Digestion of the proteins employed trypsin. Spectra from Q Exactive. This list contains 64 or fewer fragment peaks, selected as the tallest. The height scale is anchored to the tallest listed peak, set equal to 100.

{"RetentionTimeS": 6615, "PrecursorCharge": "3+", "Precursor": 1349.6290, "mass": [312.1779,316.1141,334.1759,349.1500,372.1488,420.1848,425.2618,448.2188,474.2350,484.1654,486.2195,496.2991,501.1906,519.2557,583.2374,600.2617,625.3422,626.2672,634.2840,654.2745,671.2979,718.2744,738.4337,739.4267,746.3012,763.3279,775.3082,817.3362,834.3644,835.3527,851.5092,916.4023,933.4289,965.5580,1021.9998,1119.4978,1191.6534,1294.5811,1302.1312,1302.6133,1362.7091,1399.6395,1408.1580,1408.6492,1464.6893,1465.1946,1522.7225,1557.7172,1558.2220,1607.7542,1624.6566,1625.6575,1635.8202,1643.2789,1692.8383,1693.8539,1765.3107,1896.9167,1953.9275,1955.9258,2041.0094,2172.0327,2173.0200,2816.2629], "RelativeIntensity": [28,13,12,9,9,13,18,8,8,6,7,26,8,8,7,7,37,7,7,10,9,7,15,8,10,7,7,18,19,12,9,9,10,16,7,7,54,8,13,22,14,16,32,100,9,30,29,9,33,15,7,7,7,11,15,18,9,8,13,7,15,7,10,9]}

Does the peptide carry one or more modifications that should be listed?
Yes, it has carbamidomethylation on C16 and carbamidomethylation on C26.

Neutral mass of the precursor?
4045.865 Da, obtained as 3 × (m/z − 1.00728).

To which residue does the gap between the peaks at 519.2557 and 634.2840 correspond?
The difference is 115.0283, which corresponds to aspartate (D), residue mass 115.0269.

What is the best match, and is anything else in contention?
VYANADEAVADIPDGC[+57.0215]TLMSGGFGLC[+57.0215]GNPENLIEALHR
Posterior probability: 99%

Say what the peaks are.
y2 312.1779, y3 425.2618, y4 496.2991, y5 625.3422, y6 738.4337, y7 851.5092, y8 965.5580, y10 1191.6534, y12 1362.7091, y13 1522.7225, y14 1635.8202, y15 1692.8383, y17 1896.9167, y18 1953.9275, y19 2041.0094, y20 2172.0327, y24++ 1302.1312, y26++ 1408.1580, y27++ 1464.6893, y29++ 1557.7172, b3 334.1759, b4 448.2188, b5 519.2557, b6 634.2840, b7 763.3279, b8 834.3644, b9 933.4289, b11 1119.4978, y26-NH3++ 1399.6395, b7-NH3 746.3012, b8-NH3 817.3362, b9-NH3 916.4023, int(ADE) 316.1141, int(YAN) 349.1500, int(ANAD) 372.1488, int(YANA) 420.1848, y26++ isotope 1408.6492, y27++ isotope 1465.1946, y29++ isotope 1558.2220, y15 isotope 1693.8539, y20 isotope 2173.0200

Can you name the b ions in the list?
b3, b4, b5, b6, b7, b8, b9 and b11.

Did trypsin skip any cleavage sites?
No missed cleavages.

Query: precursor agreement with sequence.
The theoretical value, m/z 1349.6276, yields a relative error of +1.1 ppm.